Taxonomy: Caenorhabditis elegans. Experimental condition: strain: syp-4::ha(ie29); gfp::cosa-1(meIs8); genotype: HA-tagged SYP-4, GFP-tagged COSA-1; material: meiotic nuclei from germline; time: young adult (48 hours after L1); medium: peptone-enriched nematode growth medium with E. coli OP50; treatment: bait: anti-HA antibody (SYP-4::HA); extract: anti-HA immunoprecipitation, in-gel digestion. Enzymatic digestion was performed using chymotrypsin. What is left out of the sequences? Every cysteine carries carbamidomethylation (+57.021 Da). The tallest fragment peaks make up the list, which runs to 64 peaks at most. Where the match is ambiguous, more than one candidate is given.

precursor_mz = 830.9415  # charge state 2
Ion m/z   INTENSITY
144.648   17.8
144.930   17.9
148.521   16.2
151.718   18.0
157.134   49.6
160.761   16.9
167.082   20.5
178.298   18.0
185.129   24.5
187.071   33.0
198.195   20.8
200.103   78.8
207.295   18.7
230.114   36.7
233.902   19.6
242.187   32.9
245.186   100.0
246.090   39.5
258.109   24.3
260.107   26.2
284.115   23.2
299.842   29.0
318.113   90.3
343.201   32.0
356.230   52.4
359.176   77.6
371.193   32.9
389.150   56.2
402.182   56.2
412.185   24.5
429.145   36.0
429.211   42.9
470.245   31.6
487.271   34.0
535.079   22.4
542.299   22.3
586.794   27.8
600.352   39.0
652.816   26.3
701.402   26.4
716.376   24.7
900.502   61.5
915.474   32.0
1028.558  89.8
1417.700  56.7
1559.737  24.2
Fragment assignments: 200.103: internal-GAA | 230.114: internal-TGA | 242.187: b2 | 245.186: y2 | 258.109: internal-EGA | 318.113: internal-MEG | 343.201: internal-ITGA | 356.230: b3 | 359.176: internal-NMI | 371.193: internal-EGAI | 389.150: internal-QME | 402.182: internal-AAQM | 470.245: b4-NH3 | 487.271: b4 | 600.352: b5 | 701.402: b6 | 900.502: b9 | 1028.558: b10
Assignment: IKNMITGAAQMEGAIL (near certain, 99%)
Elemental formula: C71H125N19O22S2
Monoisotopic mass: 1659.8688 Da
Error: -0.2 ppm
Backbone bonds with an ion: 8 of 15
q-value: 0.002